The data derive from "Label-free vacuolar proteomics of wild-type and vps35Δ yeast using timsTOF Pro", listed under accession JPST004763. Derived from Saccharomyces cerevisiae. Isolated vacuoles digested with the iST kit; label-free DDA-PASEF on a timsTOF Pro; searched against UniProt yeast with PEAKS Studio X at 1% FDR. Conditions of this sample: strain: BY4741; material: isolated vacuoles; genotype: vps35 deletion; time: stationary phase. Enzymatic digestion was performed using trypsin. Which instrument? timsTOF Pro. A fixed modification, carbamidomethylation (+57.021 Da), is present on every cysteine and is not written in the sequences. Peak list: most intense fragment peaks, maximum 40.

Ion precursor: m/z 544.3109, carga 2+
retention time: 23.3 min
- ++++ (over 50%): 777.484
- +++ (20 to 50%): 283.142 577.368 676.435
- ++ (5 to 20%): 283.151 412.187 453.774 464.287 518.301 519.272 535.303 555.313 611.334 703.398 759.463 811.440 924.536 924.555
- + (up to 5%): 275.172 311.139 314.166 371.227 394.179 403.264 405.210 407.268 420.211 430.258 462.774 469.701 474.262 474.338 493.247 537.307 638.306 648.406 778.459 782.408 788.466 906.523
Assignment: YFTVIGFIK [0.99]
Modified residues: none
Molecular formula: C56H82N10O12
Monoisotopic mass: 1086.6114 Da
Precursor mass error: -3.8 ppm
Intensity explained: 68%
Cleavages seen: 6 of 8
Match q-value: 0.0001
Protein: Nuclear cap-binding protein complex subunit 1 (STO1, P34160)
Residues: 809-817
Observed mass: 1086.607 Da
Order not fixed by the main ion series: F7-K9
Peak labels: a2 at 283.142; b2 at 311.139; internal TVIG at 371.227; b3-H2O at 394.179; y3 at 407.268; b3 at 412.187; y8-H2O++ at 453.774; y8++ at 462.774; y4 at 464.287; b4-H2O at 493.247; prec-H2O++ at 535.303; y5 at 577.368; y6 at 676.435; y7-H2O at 759.463; y7 at 777.484; y8 at 924.555